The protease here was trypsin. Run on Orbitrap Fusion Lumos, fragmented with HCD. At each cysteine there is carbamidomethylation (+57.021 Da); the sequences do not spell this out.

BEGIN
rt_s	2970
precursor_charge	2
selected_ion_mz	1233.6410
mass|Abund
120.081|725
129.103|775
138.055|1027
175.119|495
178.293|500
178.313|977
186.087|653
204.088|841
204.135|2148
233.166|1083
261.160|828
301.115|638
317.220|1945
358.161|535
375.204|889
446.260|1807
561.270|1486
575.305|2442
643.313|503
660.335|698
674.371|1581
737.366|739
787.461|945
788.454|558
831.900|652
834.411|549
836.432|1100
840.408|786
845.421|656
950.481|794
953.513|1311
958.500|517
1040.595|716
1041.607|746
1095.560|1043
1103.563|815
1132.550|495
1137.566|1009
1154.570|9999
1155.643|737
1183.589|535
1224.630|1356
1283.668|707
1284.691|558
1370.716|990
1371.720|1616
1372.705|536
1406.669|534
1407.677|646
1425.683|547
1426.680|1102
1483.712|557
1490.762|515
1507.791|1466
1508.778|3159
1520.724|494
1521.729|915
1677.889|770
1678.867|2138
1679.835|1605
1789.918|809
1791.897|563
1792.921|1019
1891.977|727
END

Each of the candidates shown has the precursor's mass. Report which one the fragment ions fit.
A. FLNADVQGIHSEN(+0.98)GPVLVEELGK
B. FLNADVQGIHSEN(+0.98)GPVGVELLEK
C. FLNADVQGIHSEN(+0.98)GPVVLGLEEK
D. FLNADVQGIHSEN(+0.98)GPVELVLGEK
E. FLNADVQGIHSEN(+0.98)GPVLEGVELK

Final answer: A, FLNADVQGIHSEN(+0.98)GPVLVEELGK. Matched b and y ions by option: 26 for A, 19 for B, 21 for C, 20 for D and 21 for E.

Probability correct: 85%
Peak annotations: 120.08 is imm F; 129.10 is y1-18; 186.09 is int NA; 204.14 is y2; 233.17 is a2; 261.16 is b2; 301.12 is int NAD; 317.22 is y3; 358.16 is int VEE; 375.20 is b3; 446.26 is y4; 561.27 is b5; 575.31 is y5; 643.31 is b6-17; 660.34 is b6; 674.37 is y6; 787.46 is y7; 831.90 is b16-17^2; 840.41 is b16^2; 845.42 is b8; 953.51 is y18^2; 958.50 is b9; 1040.60 is y10; 1041.61 is y10 iso1; 1095.56 is b10; 1103.56 is y21^2; 1155.64 is y11; 1224.63 is precursor-18^2; 1284.69 is y12; 1371.72 is y13; 1426.68 is b13; 1490.76 is y14-18; 1508.78 is y14; 1678.87 is y16; 1679.84 is b16; 1789.92 is y17-17; 1792.92 is b17; 1891.98 is b18